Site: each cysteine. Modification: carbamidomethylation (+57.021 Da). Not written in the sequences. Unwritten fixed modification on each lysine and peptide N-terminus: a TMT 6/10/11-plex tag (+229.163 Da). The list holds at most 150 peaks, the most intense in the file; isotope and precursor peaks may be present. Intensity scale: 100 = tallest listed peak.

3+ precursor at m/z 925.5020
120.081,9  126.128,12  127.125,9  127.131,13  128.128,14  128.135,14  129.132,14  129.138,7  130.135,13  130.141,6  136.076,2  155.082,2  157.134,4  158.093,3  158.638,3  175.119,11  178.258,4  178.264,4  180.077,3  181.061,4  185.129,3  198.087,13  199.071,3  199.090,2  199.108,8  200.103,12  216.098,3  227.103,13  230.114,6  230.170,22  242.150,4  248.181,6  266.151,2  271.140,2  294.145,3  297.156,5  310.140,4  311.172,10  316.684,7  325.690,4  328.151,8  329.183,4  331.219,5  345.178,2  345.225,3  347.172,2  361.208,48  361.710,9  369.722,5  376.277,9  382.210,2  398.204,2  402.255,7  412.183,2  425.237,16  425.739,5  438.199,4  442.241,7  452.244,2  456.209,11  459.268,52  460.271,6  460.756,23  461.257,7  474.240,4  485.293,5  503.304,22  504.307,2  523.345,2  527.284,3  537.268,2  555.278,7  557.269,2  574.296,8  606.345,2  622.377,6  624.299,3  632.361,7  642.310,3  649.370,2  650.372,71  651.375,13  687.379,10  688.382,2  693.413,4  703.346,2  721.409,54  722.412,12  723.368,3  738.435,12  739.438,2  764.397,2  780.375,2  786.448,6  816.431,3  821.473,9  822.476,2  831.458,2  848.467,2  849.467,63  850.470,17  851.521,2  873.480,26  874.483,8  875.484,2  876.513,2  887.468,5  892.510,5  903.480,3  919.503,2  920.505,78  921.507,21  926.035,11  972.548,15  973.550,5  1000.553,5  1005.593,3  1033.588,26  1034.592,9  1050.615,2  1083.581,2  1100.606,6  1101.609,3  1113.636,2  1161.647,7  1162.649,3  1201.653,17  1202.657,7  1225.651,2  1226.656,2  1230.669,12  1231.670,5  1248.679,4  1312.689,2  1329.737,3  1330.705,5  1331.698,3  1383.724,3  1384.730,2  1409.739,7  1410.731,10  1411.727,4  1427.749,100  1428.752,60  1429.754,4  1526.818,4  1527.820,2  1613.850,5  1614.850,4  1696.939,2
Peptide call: TATFAQALQSVPETQVSVLDNGLR (0.99)
Modifications: only the fixed ones
Molecular formula: C118[13C]4H201N32[15N]O40
Calculated monoisotopic mass: 2773.4813 Da
Precursor mass error: +1.0 ppm
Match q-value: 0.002
Measured neutral mass: 2773.484 Da
Specificity: one end was not made by the enzyme
Interpreted peaks:
120.081  imm. F
126.128  tag reporter
127.125  tag reporter
127.131  tag reporter
128.128  tag reporter
128.135  tag reporter
129.132  tag reporter
129.138  tag reporter
130.135  tag reporter
130.141  tag reporter
157.134  internal AL-CO
158.093  y1-NH3
175.119  y1
185.129  internal AL
198.087  internal QS-H2O
199.090  internal QS-H2O isotope
199.108  internal PE-CO
200.103  internal AQ
216.098  internal QS
227.103  internal PE
230.114  internal TQ
230.170  tag ion
242.150  internal LQ
271.140  internal AQA
310.140  internal PET-H2O
311.172  internal LQS-H2O
328.151  internal PET
329.183  internal LQS
331.219  b1
345.225  y3
347.172  internal FAQ
402.255  b2
442.241  y4-NH3
456.209  internal PETQ
459.268  y4
460.271  y4 isotope
485.293  b3-H2O
503.304  b3
504.307  b3 isotope
555.278  internal PETQV
557.269  y5-NH3
574.296  y5
622.377  a4
632.361  b4-H2O
642.310  internal PETQVS
650.372  b4
651.375  b4 isotope
687.379  y6
688.382  y6 isotope
693.413  a5
721.409  b5
722.412  b5 isotope
786.448  y7
821.473  a6
822.476  a6 isotope
831.458  b6-H2O
849.467  b6
850.470  b6 isotope
873.480  y8
874.483  y8 isotope
875.484  y8 2nd isotope
892.510  a7
903.480  b7-NH3
919.503  precursor-H2O+++
920.505  b7
921.507  b7 isotope
972.548  y9
973.550  y9 isotope
1005.593  a8
1033.588  b8
1034.592  b8 isotope
1083.581  y10-NH3
1100.606  y10
1101.609  y10 isotope
1161.647  b9
1162.649  b9 isotope
1201.653  y11
1202.657  y11 isotope
1230.669  b10-H2O
1231.670  b10-H2O isotope
1248.679  b10
1312.689  y12-H2O
1329.737  b11-H2O
1330.705  y12
1331.698  y12 isotope
1409.739  y13-H2O
1410.731  y13-NH3
1411.727  y13-NH3 isotope
1427.749  y13
1428.752  y13 isotope
1429.754  y13 2nd isotope
1526.818  y14
1527.820  y14 isotope
1613.850  y15
1614.850  y15 isotope

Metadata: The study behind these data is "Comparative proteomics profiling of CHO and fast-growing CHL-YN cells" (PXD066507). Sample organism: Cricetulus griseus. Sample details: tmt channels: CHO-K1-IgG cells, CHL-YN-IgG cells, lung tissue (triplicates); fraction: 12. Digestion enzyme: trypsin. MS/MS on Orbitrap Fusion Lumos, fragmentation by HCD.